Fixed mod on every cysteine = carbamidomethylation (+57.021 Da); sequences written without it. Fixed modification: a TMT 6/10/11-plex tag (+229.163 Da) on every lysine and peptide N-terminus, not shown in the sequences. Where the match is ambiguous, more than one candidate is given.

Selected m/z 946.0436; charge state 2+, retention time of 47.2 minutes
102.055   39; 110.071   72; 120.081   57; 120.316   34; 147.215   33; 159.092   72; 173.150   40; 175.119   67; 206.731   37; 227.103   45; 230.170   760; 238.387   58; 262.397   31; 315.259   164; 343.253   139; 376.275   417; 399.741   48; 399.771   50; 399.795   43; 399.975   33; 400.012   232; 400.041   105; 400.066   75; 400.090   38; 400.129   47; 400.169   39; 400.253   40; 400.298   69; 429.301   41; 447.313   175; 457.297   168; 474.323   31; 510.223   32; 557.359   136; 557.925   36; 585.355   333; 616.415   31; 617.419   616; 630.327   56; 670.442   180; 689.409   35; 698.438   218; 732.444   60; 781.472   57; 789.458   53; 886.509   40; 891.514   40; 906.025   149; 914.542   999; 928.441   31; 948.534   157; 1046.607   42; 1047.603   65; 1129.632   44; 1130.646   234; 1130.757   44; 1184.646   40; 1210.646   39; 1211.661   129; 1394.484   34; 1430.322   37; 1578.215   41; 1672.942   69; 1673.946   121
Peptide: LNQIM[Oxidation]VGTGN[Deamidated]GLAK, 0.99
PTMs: oxidation on M5 and deamidation on N10 | Chemical formula: C76[13C]8H145N19[15N]2O25S | Backbone bonds with an ion: 10 of 13 | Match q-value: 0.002 | From protein: WD repeat-containing protein 70 (Wdr70, Q5EB92) | Protein positions: 484-497 | Precursor neutral mass: 1890.073 Da | Residues the ladder does not order: V6-T8, G11-L12
Assigned peaks: intact tag at 230.170, a1 at 315.259, b1 at 343.253, y1 at 376.275, a2 at 429.301, y2 at 447.313, b2 at 457.297, a3 at 557.359, b3 at 585.355, y4 at 617.419, a4 at 670.442, b4 at 698.438, y5 at 732.444, b5-CH4SO at 781.472, y6 at 789.458, y9 at 1046.607

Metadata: Taxonomy: Rattus norvegicus. The enzyme used for digestion was trypsin. The instrument in this experiment was Q Exactive; ions were fragmented by HCD.